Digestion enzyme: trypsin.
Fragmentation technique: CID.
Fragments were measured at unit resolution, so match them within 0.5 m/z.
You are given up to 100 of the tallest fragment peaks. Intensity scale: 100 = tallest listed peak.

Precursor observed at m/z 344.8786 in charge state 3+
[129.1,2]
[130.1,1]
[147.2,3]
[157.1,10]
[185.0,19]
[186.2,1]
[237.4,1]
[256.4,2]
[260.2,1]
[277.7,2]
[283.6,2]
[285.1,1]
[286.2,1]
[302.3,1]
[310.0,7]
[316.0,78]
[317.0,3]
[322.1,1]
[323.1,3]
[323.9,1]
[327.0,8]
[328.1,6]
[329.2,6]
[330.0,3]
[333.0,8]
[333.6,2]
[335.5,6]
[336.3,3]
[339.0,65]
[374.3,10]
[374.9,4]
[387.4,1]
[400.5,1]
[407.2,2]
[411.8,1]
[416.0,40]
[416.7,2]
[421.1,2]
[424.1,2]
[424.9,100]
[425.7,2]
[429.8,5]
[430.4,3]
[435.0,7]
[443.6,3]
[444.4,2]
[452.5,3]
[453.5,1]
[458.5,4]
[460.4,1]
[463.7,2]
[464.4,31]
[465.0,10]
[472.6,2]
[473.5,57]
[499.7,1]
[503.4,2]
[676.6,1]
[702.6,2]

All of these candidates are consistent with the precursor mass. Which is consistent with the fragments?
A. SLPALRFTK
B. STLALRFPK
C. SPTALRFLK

Answer: C

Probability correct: 99%
Assignments: 129.1 is y1-18, 147.2 is y1, 157.1 is a2, 185.0 is b2, 316.0 is y8^3+, 374.3 is y6^2+, 416.0 is y7-18^2+, 424.9 is y7^2+, 464.4 is y8-18^2+, 473.5 is y8^2+